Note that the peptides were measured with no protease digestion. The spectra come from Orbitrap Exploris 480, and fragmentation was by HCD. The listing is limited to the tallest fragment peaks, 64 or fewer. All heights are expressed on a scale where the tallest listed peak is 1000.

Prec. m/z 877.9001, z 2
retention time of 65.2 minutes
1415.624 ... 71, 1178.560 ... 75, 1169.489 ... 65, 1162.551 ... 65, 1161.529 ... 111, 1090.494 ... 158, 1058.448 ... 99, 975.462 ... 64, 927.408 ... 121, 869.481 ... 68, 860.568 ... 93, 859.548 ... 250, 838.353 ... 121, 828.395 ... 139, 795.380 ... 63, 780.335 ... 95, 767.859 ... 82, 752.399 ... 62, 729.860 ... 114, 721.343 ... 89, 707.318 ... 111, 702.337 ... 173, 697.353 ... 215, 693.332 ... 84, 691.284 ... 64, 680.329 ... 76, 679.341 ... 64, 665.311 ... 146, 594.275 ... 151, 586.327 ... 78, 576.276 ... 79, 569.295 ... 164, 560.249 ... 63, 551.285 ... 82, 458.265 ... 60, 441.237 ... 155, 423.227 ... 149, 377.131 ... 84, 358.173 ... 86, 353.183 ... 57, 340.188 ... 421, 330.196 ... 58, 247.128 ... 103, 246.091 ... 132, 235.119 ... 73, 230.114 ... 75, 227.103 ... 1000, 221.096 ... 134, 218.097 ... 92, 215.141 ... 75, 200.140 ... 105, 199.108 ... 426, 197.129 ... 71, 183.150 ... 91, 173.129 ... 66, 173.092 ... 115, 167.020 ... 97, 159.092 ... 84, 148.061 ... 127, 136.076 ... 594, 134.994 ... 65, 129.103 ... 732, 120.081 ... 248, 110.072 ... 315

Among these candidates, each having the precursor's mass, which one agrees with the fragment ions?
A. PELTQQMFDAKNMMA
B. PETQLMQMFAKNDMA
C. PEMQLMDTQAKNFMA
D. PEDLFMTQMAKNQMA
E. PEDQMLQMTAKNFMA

Candidate A, PELTQQMFDAKNMMA.

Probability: 0.99
Matched peaks: 120.081 immonium F, 197.129 int(LT-H2O), 199.108 a(2), 200.140 int(AK), 215.141 int(LT), 218.097 int(NM-CO), 221.096 y(2), 227.103 b(2), 230.114 int(TQ), 246.091 int(NM), 340.188 b(3), 358.173 int(TQQ), 377.131 int(NMM), 423.227 b(4)-H2O, 441.237 b(4), 551.285 b(5)-H2O, 569.295 b(5), 594.275 y(5), 665.311 y(6), 679.341 b(6)-H2O, 680.329 b(6)-NH3, 693.332 b(12)-H2O++, 697.353 b(6), 702.337 b(12)++, 767.859 b(13)++, 780.335 y(7), 828.395 b(7), 927.408 y(8), 975.462 b(8), 1058.448 y(9), 1090.494 b(9), 1161.529 b(10), 1169.489 y(10)-NH3, 1415.624 y(12)